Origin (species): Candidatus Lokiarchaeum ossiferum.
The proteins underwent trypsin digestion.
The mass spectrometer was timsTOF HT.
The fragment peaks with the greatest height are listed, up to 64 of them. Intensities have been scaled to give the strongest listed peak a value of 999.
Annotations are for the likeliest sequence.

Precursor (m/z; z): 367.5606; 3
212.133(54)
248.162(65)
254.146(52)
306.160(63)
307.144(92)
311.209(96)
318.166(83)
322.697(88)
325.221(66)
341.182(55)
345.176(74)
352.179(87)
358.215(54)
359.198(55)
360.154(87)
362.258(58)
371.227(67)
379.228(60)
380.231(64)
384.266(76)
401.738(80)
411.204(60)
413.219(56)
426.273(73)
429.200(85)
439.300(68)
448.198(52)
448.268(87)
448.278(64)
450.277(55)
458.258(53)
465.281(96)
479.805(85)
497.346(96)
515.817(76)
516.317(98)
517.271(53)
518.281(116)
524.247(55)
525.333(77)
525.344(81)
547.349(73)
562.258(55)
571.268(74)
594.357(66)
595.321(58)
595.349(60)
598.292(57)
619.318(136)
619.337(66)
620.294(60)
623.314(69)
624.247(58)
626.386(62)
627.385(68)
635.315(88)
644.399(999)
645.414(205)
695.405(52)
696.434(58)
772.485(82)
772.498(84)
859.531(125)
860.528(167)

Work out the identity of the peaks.
644.399 (y6), 859.531 (y8), 479.805 (y9^2+), 772.498 (y7), 318.166 (y3-NH3), 547.349 (y5), 248.162 (y2), 448.278 (y4), 626.386 (y6-H2O)

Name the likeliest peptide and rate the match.
AAVSKPVISTK - 99%

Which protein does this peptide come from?
Uncharacterized protein (NEF87_001340, A0ABY6HNH3), residues 198 to 208.

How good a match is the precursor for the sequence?
m/z calculated: 367.5606. Resulting error: -0.1 ppm.

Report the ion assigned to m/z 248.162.
m/z: 248.162 | Ion: y2 | Description: the last 2 residues (TK), charge 1+

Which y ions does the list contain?
y2, y4, y5, y6, y7, y8 and y9.